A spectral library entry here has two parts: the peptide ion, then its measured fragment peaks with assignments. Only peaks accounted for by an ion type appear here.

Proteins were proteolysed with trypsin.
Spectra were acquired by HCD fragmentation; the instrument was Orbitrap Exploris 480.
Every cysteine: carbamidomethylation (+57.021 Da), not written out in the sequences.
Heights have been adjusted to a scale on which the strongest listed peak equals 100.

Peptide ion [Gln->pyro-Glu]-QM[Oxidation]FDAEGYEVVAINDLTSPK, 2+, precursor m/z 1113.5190
120.080 37 immonium F
129.101 34 y_1-H2O
136.075 22 immonium Y
147.112 13 y_1
195.076 9 b_2-CH4SO
244.164 26 y_2
258.107 15 internal-AEG
259.073 60 b_2
316.112 9 internal-DAE
331.195 21 y_3
334.137 19 internal-FDA
350.135 10 internal-EGY
406.140 23 b_3
432.244 11 y_4
521.166 100 b_4
592.202 52 b_5
660.348 11 y_6
721.240 21 b_6
774.394 37 y_7
778.262 25 b_7
887.480 27 y_8
958.513 68 y_9
1057.583 52 y_10
1156.650 33 y_11
1285.691 41 y_12
1448.748 13 y_13
1505.778 40 y_14
1634.812 14 y_15
Confidence: very high

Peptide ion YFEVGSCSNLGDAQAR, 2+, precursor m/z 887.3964
120.080 23 immonium F
133.042 4 immonium C(cam)
136.075 50 immonium Y
175.118 19 y_1
228.135 4 internal-NL
244.093 6 internal-GDA
246.156 8 y_2
277.117 16 internal-FE
283.142 77 a_2
285.156 4 internal-NLG
311.137 59 b_2
374.215 5 y_3
376.187 6 internal-FEV
440.178 45 b_3
445.250 30 y_4
560.278 8 y_5
617.296 35 y_6
730.380 15 y_7
844.418 14 y_8
931.449 23 y_9
1091.479 27 y_10
1178.512 29 y_11
1217.542 6 y_12-H2O
1218.522 9 y_12-NH3
1235.535 100 y_12
1334.603 37 y_13
1463.639 21 y_14
Confidence: very high

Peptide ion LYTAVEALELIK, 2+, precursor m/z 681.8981
129.101 73 y_1-H2O
130.085 11 y_1-NH3
136.075 100 immonium Y
143.117 7 internal-AV-CO
145.096 16 internal-TA-CO
147.112 28 y_1
155.081 6 internal-TA-H2O
157.133 5 internal-AL-CO
171.112 6 internal-AV
173.091 20 internal-TA
185.127 7 internal-AL
199.179 17 internal-LI-CO
201.121 8 internal-VE-CO
215.138 9 internal-LE-CO
227.175 10 internal-LI
229.118 9 internal-VE
242.185 7 y_2-H2O
243.133 6 internal-LE
249.158 60 a_2
260.196 7 y_2
265.117 6 internal-YT
277.153 25 b_2
314.169 7 internal-EAL
360.190 8 b_3-H2O
373.277 8 y_3
378.199 7 b_3
431.226 6 b_4-H2O
443.210 5 internal-EALE
502.324 9 y_4
615.405 5 y_5
686.442 12 y_6
815.484 24 y_7
914.556 18 y_8
985.590 14 y_9
1086.631 23 y_10
Confidence: very high

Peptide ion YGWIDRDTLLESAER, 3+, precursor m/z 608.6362
136.075 100 immonium Y
159.091 43 immonium W
175.118 38 y_1
462.227 17 y_4
591.269 25 y_5
595.312 11 y_10²⁺
652.822 10 y_11²⁺
704.357 19 y_6
709.366 17 y_12²⁺
802.406 14 y_13²⁺
802.905 16 y_13²⁺ isotope
830.913 27 y_14²⁺
Confidence: very high